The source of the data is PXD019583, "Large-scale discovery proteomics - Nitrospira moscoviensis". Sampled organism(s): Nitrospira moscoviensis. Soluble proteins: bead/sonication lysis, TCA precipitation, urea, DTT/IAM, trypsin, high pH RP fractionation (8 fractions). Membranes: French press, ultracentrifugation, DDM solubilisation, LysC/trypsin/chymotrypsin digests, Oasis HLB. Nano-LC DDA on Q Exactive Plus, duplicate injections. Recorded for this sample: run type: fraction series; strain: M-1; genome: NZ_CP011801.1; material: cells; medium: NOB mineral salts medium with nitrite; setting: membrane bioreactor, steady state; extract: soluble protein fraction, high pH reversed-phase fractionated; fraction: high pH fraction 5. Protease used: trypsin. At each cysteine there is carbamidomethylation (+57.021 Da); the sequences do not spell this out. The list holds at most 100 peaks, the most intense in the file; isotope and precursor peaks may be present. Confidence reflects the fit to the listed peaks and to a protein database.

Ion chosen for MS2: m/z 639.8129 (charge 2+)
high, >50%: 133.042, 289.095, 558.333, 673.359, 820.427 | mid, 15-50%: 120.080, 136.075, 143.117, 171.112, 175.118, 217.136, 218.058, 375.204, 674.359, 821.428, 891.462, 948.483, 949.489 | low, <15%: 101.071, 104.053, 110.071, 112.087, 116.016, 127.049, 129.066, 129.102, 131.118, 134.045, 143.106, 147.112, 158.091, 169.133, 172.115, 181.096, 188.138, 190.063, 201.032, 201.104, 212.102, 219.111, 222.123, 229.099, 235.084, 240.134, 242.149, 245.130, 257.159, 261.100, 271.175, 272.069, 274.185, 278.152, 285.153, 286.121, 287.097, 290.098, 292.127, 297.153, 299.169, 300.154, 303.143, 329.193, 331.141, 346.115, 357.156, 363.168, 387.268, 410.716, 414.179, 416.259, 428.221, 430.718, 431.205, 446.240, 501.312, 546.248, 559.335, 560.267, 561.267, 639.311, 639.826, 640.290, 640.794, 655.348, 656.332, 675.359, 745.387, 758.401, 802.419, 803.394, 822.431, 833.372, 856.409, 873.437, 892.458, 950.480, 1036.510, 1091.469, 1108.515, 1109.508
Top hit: GLCGAFN(+0.98)GNIVR
How sure: 0.99
Not ruled out: nothing close
Formula: C54H87N17O17S
Calculated monoisotopic mass: 1277.6187 Da
Precursor error: -5.8 ppm
Protein match: ATP synthase gamma chain (atpG, A0A0K2G6Y5)
Fragment assignments: 133.042 [immonium C(cam)], 673.359 [y6], 820.427 [y7], 558.333 [y5], 289.095 [internal CGA], 143.117 [a2], 948.483 [y9], 175.118 [y1], 218.058 [internal CG], 949.489 [y9 M+1], 821.428 [y7 M+1], 674.359 [y6 M+1], 171.112 [b2], 891.462 [y8], 120.080 [immonium F], 559.335 [y5 M+1], 1108.515 [y10], 446.240 [y8 2+], 101.071 [internal GA-CO], 274.185 [y2], 331.141 [b3], 656.332 [y6-NH3], 892.458 [y8 M+1], 290.098 [internal CGA M+1], 190.063 [internal CG-CO], 546.248 [y10-NH3 2+], 287.097 [internal N(+0.98)GN], 501.312 [y4], 822.431 [y7 M+2], 129.066 [internal GA], 112.087 [immonium R-NH3], 158.091 [y1-NH3], 257.159 [y2-NH3], 285.153 [internal GNI], 303.143 [a3], 675.359 [y6 M+2], 219.111 [internal AF], 134.045 [immonium C(cam) M+1], 387.268 [y3], 803.394 [y7-NH3], 410.716 [y7 2+]